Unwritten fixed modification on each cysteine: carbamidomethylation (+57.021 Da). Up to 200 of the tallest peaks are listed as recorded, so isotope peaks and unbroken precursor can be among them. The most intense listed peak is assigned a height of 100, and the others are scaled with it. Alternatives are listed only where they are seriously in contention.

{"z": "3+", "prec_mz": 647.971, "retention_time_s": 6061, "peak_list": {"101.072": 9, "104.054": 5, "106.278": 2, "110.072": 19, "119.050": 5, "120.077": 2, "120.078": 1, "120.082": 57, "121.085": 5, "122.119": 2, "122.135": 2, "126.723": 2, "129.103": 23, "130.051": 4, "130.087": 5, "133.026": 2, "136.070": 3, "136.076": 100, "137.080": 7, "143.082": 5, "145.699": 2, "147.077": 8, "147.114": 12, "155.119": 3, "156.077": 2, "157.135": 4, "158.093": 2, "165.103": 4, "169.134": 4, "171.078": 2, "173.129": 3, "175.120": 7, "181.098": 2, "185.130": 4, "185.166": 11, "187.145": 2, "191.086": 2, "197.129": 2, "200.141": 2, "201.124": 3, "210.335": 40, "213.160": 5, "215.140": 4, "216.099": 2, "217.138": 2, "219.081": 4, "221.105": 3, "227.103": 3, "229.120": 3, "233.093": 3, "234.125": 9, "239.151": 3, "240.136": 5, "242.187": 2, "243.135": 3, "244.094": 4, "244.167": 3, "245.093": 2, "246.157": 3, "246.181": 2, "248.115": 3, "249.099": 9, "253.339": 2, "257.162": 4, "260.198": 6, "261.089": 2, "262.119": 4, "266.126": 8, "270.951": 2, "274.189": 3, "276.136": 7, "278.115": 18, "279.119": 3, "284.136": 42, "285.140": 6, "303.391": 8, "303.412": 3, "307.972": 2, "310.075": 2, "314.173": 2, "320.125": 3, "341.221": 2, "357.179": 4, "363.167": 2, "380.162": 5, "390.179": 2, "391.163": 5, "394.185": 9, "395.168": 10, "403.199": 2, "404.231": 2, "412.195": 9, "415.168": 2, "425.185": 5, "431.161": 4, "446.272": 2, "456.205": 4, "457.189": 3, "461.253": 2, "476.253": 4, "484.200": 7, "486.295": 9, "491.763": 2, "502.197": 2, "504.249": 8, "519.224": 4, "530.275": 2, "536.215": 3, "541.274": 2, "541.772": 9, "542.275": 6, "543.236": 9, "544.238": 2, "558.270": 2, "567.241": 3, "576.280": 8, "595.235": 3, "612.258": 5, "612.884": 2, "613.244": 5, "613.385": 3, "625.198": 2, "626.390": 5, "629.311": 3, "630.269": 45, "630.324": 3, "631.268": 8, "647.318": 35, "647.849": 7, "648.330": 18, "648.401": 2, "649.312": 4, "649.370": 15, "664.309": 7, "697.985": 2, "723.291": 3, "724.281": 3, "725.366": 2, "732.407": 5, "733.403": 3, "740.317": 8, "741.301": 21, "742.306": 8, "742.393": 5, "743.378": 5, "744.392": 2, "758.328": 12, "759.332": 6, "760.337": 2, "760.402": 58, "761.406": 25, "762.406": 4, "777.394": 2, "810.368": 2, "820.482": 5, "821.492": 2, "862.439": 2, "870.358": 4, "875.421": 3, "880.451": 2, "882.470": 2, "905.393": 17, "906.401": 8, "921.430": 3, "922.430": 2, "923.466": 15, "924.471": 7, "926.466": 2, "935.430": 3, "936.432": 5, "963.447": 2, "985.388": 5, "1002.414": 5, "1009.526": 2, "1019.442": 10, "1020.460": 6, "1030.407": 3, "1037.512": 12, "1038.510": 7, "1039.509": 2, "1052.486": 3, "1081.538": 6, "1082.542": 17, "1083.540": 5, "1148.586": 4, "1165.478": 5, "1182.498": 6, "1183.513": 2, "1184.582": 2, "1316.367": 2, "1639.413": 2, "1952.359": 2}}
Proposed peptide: KQFGDAIYNFQSMQHQ
Conf.: 0.99
Elemental formula: C86H124N24O26S
Theoretical neutral mass: 1940.8839 Da
Intensity explained: 58%
Observed mass: 1940.891 Da
Residues whose order the peaks leave open: K1-Q2, A6-I7
Assigned peaks: 147.077 y1, 284.136 y2, 412.195 y3, 543.236 y4, 630.269 y5, 758.328 y6, 905.393 y7, 1019.442 y8, 1182.498 y9, 257.162 b2, 404.231 b3, 461.253 b4, 576.280 b5, 760.402 b7, 923.466 b8, 1037.512 b9, 1184.582 b10, 130.051 y1-NH3, 266.126 y2-H2O, 394.185 y3-H2O, 395.168 y3-NH3, 612.258 y5-H2O, 613.244 y5-NH3, 740.317 y6-H2O, 741.301 y6-NH3, 1002.414 y8-NH3, 1165.478 y9-NH3, 239.151 b2-H2O, 240.136 b2-NH3, 120.078 b2-H2O++, 558.270 b5-H2O, 629.311 b6-H2O, 742.393 b7-H2O, 743.378 b7-NH3, 732.407 a7, 157.135 int. AI-CO, 185.130 int. AI, 191.086 int. SM-CO, 216.099 int. QS, 219.081 int. SM, 234.125 int. NF-CO, 244.094 int. GDA, 262.119 int. NF, 276.136 int. QF, 278.115 int. YN, 320.125 int. FGD, 357.179 int. GDAI, 363.167 int. FQS, 390.179 int. NFQ, 391.163 int. FGDA, 425.185 int. YNF, 484.200 int. SMQH, 101.072 imm. Q, 104.054 imm. M, 110.072 imm. H, 120.082 imm. F, 136.076 imm. Y, 121.085 imm. F M+1, 137.080 imm. Y M+1, 279.119 int. YN M+1, 285.140 y2 M+1, 544.238 y4 M+1, 631.268 y5 M+1, 742.306 y6-NH3 M+1, 759.332 y6 M+1, 760.337 y6 M+2, 761.406 b7 M+1, 762.406 b7 M+2, 906.401 y7 M+1, 924.471 b8 M+1, 1038.510 b9 M+1, 1039.509 b9 M+2

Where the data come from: Sample from Drosophila melanogaster. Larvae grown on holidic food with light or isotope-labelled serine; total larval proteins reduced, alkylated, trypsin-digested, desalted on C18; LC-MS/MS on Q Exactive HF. The digestion used trypsin. The fragmentation method was HCD.